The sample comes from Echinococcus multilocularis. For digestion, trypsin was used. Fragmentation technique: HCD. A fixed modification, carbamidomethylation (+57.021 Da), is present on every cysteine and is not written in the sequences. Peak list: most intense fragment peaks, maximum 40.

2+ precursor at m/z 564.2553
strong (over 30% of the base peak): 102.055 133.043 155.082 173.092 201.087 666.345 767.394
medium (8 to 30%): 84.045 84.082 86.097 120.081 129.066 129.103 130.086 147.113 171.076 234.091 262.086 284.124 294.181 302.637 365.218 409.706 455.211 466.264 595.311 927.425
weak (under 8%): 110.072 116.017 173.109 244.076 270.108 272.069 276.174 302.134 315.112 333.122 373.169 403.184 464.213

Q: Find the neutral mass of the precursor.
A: Result 1126.496 Da; calc: (m/z − 1.00728) × 2.

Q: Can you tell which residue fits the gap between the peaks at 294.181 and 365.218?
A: The step is 71.037; alanine (A) has residue mass 71.037 and matches it.

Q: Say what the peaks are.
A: 147.113: y1, 294.181: y2, 365.218: y3, 466.264: y4, 595.311: y5, 666.345: y6, 767.394: y7, 927.425: y8, 464.213: y8^2+, 201.087: b2, 129.103: y1-H2O, 130.086: y1-NH3, 455.211: y8-H2O^2+, 173.092: a2, 333.122: a3, 234.091: CT-CO internal, 244.076: CT-H2O internal, 262.086: CT internal, 284.124: TAE-H2O internal, 302.134: TAE internal, 373.169: AETA internal, 403.184: TAET internal, 84.045: Imm-E-H2O, 84.082: Imm-K-NH3, 102.055: Imm-E, 120.081: Imm-F, 133.043: Imm-C(cam)

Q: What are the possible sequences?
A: AECTAETAFK (near certain, 99%)

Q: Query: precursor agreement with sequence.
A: The calculated m/z comes out at 564.2555, for an error of -0.4 ppm.

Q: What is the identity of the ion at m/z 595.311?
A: m/z 595.311 is assigned as y5, that is, the last 5 residues (ETAFK), charge 1+.